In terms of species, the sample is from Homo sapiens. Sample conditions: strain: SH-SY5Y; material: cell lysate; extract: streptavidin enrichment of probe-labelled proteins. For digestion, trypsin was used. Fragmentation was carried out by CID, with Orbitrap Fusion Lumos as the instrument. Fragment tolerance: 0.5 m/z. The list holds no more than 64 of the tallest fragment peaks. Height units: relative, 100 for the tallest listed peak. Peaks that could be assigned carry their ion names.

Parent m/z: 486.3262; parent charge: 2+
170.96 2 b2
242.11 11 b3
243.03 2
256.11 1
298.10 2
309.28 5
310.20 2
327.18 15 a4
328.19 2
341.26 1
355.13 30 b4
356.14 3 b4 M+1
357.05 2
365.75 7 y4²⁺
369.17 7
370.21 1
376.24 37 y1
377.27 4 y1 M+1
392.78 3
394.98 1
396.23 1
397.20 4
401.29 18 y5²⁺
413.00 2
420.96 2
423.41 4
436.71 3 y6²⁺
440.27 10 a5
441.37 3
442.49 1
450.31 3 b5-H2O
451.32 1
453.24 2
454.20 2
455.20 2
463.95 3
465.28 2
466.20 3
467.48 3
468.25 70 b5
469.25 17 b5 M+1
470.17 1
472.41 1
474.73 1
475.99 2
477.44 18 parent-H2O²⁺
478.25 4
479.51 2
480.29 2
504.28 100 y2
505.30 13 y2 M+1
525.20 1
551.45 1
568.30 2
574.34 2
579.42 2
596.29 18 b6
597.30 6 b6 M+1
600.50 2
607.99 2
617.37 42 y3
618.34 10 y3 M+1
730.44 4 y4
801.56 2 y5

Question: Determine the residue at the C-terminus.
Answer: It is lysine (K).

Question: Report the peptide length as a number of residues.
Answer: Number of residues: 7.

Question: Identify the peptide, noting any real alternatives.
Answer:
#1 VAALIQK[TMT6plex] (0.98)

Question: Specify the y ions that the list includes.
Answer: y1, y2, y3, y4, y5 and y6.

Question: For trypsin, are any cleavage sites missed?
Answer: No, none.

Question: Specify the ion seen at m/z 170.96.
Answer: You are looking at b2 at m/z 170.96, which corresponds to the first 2 residues (VA), charge 1+.